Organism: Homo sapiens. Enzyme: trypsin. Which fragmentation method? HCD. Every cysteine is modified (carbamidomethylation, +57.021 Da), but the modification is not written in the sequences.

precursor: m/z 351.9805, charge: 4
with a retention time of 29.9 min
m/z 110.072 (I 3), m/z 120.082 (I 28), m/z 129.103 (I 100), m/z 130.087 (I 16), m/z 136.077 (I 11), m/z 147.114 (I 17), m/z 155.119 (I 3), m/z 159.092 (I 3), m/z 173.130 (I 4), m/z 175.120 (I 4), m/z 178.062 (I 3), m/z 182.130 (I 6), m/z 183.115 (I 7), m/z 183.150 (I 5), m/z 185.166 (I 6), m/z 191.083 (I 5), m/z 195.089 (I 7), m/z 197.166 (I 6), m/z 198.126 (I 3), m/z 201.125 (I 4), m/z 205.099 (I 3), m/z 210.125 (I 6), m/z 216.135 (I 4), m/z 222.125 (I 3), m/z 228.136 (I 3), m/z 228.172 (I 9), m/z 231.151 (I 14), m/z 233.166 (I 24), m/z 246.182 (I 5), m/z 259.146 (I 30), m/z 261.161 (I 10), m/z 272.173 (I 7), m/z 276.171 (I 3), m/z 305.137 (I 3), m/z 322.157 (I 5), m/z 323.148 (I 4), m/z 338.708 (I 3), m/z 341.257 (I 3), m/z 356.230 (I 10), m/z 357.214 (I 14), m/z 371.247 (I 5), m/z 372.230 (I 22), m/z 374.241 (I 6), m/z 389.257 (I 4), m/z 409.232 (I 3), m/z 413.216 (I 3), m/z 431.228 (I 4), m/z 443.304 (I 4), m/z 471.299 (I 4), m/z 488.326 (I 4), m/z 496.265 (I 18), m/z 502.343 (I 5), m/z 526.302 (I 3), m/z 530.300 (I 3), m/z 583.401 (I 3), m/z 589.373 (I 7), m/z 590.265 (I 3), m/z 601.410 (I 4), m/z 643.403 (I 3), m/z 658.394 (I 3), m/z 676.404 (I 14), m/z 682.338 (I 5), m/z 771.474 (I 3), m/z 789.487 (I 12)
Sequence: KFIVKLSSKQVK [0.99]
Elemental formula: C66H117N17O16
Share of listed intensity explained: 61%
Cleavages seen: 10 of 11
Source protein: Protein-glutamine gamma-glutamyltransferase 4 (TGM4, P49221)
Residues the ladder does not order: K1-F2
Matched peaks: 120.082 [imm(F)], 129.103 [y1-H2O], 130.087 [y1-NH3], 147.114 [y1], 228.172 [y2-H2O], 246.182 [y2], 259.146 [b2-NH3], 276.171 [b2], 338.708 [y6^2], 341.257 [internal-IVK], 356.230 [y3-H2O], 357.214 [y3-NH3], 371.247 [b3-H2O], 372.230 [b3-NH3], 374.241 [y3], 389.257 [b3], 431.228 [internal-SSKQ], 471.299 [b4-NH3], 488.326 [b4], 502.343 [y4], 589.373 [y5], 658.394 [y6-H2O], 676.404 [y6], 771.474 [y7-H2O], 789.487 [y7]